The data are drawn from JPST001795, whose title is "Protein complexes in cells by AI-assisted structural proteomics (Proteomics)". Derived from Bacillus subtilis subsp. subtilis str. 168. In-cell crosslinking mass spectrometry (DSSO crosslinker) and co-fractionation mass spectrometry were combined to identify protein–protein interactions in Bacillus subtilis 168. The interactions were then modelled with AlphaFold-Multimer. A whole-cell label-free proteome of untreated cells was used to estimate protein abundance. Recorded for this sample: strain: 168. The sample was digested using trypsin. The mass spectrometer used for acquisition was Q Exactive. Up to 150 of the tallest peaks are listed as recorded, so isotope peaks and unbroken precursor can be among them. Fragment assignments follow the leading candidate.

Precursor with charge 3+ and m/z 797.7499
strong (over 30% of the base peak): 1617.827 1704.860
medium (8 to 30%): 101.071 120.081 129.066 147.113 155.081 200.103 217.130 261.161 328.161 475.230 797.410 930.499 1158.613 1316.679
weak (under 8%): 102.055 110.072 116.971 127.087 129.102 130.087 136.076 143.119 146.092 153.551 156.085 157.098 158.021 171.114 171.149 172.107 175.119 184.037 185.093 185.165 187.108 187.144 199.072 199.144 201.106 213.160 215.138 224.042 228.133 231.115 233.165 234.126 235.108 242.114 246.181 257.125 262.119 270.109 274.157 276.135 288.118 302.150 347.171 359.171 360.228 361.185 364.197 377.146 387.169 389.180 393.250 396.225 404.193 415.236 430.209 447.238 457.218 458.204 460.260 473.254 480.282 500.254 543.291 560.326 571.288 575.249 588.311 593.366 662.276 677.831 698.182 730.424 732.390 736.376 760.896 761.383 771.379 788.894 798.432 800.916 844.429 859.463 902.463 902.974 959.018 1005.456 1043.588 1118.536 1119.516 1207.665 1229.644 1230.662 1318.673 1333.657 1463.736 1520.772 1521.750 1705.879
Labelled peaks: 101.07: a2; 102.06: Imm-E; 110.07: Imm-H; 120.08: Imm-F; 127.09: internal PG-CO; 129.07: b2; 129.10: y1-H2O; 130.09: y1-NH3; 147.11: y1; 155.08: internal PG; 156.09: internal PG M+1; 157.10: internal SP-CO; 172.11: a3; 185.09: internal SP; 185.17: internal IV-CO; 187.11: internal VS; 200.10: b3; 201.11: b3 M+1; 213.16: internal IV; 233.17: internal FI-CO; 235.11: internal FS; 242.11: internal SPG; 246.18: y2; 257.13: internal GAQ; 261.16: internal FI; 276.14: internal QF; 302.15: internal PGF; 328.16: b4; 347.17: internal AQF; 360.23: internal FIV; 389.18: internal SPGF; 393.25: y3; 404.19: internal GAQF; 447.24: a5; 457.22: b5-H2O; 458.20: b5-NH3; 475.23: b5; 480.28: y4; 571.29: b6-NH3; 575.25: internal PGFSAD; 588.31: b6; 593.37: y5; 730.42: y6; 760.90: y14^2; 844.43: y16-NH3^2; 859.46: y7; 902.46: y17^2; 930.50: y8; 959.02: y18^2; 1043.59: y9; 1158.61: y10; 1229.64: y11; 1316.68: y12; 1463.74: y13; 1520.77: y14; 1617.83: y15; 1704.86: y16
Candidate: AGAQFIVSPGFSADLAEHLSFVK
Probability correct: 99%
Other contenders: none
Mods: none
Molecular formula: C111H167N27O32
Bond coverage: 21 of 22
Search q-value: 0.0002
Order not fixed by the main ion series: A1-G2